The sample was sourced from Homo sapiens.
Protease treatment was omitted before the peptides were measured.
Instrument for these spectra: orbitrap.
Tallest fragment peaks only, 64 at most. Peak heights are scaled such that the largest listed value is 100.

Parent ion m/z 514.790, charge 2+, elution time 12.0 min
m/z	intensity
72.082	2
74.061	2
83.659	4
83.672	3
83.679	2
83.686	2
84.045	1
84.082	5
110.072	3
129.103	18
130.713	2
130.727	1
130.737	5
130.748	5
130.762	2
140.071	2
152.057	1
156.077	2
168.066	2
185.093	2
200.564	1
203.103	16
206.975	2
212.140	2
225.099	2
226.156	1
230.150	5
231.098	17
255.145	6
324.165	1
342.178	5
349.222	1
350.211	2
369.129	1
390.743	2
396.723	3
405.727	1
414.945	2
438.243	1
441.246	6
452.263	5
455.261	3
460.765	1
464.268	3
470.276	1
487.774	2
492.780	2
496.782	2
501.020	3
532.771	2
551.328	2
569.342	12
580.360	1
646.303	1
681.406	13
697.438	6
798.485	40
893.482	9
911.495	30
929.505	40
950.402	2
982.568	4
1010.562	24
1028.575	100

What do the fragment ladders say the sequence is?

Given a precursor m/z of 514.790 and a charge of 2+, the neutral mass equals 1027.565 Da.

The y series goes from the C-terminus, and its starting value is water plus a proton (19.018):
y2 255.145: +236.127 = a gap consistent with H + V
y3 342.178: +87.033 = S
y4 441.246: +99.068 = V
y5 569.342: +128.096 = K
y6 697.438: +128.096 = K
y7 798.485: +101.047 = T
Whole peptide (MH+) minus the last y ion: 230.09 = a gap consistent with E + T

From the N-terminus, the b series, with one proton (1.007) as its origin:
b2 231.098: +230.091 = a gap consistent with E + T, or M + V
b? 911.495: +680.397 = an unassigned stretch
From the final b ion to the whole peptide (MH+ minus water): 99.07 = V

Joining the ladders at b 911.495 and y 255.145: 137.06 = H

Reading, N- to C-terminus: [230.091 Da]TKKVSHV (unresolved stretches are given as masses).

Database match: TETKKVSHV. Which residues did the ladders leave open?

TE accounts for the 230.091 gap (calc. 230.090).
The peptide's calculated mass is 1027.566 Da.

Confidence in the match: 99%
Identified fragments: {"imm. V": 72.082, "a1+": 74.061, "imm. E-H2O": 84.045, "imm. K-NH3": 84.082, "imm. H": 110.072, "a2+": 203.103, "b2+": 231.098, "y2+": 255.145, "y3-H2O+": 324.165, "y3+": 342.178, "y6++": 349.222, "y7-H2O++": 390.743, "y4+": 441.246, "int KVSH": 452.263, "y8-H2O++": 455.261, "y8++": 464.268, "y5-H2O+": 551.328, "y5+": 569.342, "y6+": 697.438, "y7+": 798.485, "b8-H2O+": 893.482, "b8+": 911.495, "prec+": 1028.575}